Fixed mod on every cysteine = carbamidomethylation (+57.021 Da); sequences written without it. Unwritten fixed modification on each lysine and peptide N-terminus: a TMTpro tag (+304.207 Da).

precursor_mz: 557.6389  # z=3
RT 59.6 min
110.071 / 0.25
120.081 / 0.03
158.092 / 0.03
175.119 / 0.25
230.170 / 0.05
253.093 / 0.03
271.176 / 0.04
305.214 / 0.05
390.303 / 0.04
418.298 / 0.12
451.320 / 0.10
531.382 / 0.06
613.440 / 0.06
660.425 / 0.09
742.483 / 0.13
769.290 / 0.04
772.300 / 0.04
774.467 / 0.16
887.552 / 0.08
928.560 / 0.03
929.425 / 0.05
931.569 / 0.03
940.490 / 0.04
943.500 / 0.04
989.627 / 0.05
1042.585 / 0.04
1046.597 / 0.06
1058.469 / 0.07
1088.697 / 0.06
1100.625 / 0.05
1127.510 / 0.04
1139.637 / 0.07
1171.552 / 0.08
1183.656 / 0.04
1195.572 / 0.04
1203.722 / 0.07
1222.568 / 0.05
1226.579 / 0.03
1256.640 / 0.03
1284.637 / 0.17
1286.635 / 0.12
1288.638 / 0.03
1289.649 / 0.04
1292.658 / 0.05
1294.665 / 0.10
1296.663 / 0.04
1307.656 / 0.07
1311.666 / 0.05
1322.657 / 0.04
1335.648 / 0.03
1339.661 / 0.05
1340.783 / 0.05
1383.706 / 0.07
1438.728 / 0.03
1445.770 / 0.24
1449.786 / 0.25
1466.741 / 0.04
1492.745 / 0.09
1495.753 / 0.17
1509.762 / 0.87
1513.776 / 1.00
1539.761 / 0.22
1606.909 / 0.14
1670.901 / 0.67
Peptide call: TSGNQDEILVIR with a sodium ion in place of a proton (+21.982 Da) (unlocalised)
Estimated confidence: 0.40
Could also be: none
Measured neutral mass: 1669.895 Da
Peaks accounted for: y(1)-NH3 158.092; y(1) 175.119; y(2)-NH3 271.176; intact tag 305.214; y(5) 613.440; y(6) 742.483; b(6) 929.425; b(7) 1058.469; b(8) 1171.552; a(9) 1256.640; b(9) 1284.637; b(10) 1383.706; parent 1670.901

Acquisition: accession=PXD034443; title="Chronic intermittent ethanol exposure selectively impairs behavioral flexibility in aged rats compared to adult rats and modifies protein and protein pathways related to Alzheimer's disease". Sample organism: Rattus norvegicus. Recorded for this sample: material: hippocampus; time: aged (70 weeks old at start); tmt mix: ethanol gavage and water gavage rats; fraction: 18. The proteins underwent trypsin digestion. Instrument for these spectra: Q Exactive HF.